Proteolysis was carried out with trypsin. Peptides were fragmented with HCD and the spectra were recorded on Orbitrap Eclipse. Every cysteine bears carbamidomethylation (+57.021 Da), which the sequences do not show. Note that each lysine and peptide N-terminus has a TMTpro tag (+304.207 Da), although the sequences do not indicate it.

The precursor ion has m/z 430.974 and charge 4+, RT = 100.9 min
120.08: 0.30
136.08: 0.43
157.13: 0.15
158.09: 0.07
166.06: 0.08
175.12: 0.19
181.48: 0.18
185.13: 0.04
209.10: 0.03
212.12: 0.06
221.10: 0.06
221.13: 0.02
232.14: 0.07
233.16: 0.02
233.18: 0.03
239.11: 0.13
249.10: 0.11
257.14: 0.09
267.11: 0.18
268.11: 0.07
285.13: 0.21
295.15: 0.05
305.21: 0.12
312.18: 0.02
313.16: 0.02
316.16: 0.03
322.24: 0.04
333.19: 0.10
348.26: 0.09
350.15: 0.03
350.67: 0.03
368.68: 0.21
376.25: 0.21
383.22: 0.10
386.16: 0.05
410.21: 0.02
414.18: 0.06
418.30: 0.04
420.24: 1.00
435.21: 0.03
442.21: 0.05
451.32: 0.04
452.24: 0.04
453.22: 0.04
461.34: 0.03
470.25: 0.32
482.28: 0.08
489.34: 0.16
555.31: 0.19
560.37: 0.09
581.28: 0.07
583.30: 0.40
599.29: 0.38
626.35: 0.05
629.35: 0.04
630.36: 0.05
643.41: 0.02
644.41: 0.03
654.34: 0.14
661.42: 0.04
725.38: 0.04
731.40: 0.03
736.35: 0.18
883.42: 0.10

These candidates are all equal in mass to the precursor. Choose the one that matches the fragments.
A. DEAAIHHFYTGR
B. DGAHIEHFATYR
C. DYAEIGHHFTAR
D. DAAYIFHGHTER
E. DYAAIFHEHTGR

E, which is DYAAIFHEHTGR.

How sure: 0.99
Annotation: {"420.24": "b1", "136.08": "imm(Y)", "583.30": "b2", "599.29": "y5", "470.25": "y4", "120.08": "imm(F)", "368.68": "y6^2", "285.13": "internal FH", "175.12": "y1", "555.31": "a2", "736.35": "y6", "267.11": "internal HE", "157.13": "internal AI-CO", "654.34": "b3", "239.11": "internal HT", "305.21": "cleaved tag", "249.10": "internal HE-H2O", "883.42": "y7", "333.19": "y3", "257.14": "internal FH-CO", "581.28": "y5-H2O", "232.14": "y2", "158.09": "y1-NH3", "221.10": "internal HT-H2O", "414.18": "internal FHE", "442.21": "y7^2", "626.35": "a3", "725.38": "b4", "453.22": "y4-NH3", "185.13": "internal AI", "452.24": "y4-H2O", "316.16": "y3-NH3"}